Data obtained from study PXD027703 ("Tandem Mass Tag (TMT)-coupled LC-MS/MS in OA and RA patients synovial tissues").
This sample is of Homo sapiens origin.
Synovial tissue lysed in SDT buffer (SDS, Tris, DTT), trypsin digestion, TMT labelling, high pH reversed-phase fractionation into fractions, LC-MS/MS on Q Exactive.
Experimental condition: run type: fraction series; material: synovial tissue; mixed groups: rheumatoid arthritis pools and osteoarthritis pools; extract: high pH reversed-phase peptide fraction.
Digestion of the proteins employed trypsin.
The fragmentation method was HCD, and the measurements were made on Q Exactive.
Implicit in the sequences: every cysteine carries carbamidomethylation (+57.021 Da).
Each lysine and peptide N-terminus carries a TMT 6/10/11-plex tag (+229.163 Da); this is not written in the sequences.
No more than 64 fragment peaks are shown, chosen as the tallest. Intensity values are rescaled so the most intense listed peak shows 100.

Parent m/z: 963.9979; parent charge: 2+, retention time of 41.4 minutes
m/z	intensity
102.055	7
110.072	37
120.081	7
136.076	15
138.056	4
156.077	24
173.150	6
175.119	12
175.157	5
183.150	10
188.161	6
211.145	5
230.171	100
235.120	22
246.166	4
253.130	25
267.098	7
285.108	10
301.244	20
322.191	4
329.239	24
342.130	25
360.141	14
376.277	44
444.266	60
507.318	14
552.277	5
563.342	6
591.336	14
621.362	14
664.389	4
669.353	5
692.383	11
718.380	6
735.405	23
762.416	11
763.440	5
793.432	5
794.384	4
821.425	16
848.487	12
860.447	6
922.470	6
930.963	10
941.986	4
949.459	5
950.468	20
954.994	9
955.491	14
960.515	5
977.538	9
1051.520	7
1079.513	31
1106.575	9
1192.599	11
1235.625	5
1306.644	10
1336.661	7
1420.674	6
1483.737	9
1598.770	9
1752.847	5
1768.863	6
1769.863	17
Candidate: VDFTEEEINNMK
Assignment confidence: 99%
Mods: only the fixed ones | Calculated mass: 1925.9810 Da | Precursor error: +0.1 ppm | Matched intensity: 68% | Protein match: Ras GTPase-activating-like protein IQGAP1 (IQGAP1, P46940)
Interpreted peaks: 230.171 (intact tag) | 444.266 (b2) | 376.277 (y1) | 1079.513 (b7) | 342.130 (int. TEE-18) | 329.239 (b1) | 735.405 (y4) | 950.468 (b6) | 301.244 (a1) | 821.425 (b5) | 955.491 (precursor-17^2) | 591.336 (b3) | 360.141 (int. TEE) | 621.362 (y3) | 507.318 (y2) | 848.487 (y5) | 1192.599 (b8) | 692.383 (b4) | 1306.644 (b9) | 1483.737 (y10) | 1106.575 (y7) | 954.994 (precursor-18^2) | 1598.770 (y11) | 977.538 (y6) | 1051.520 (a7) | 102.055 (Imm-E) | 120.081 (Imm-F) | 1336.661 (y9) | 922.470 (a6) | 563.342 (a3) | 718.380 (y4-17) | 1420.674 (b10) | 1235.625 (y8) | 793.432 (a5) | 960.515 (y6-17) | 664.389 (a4)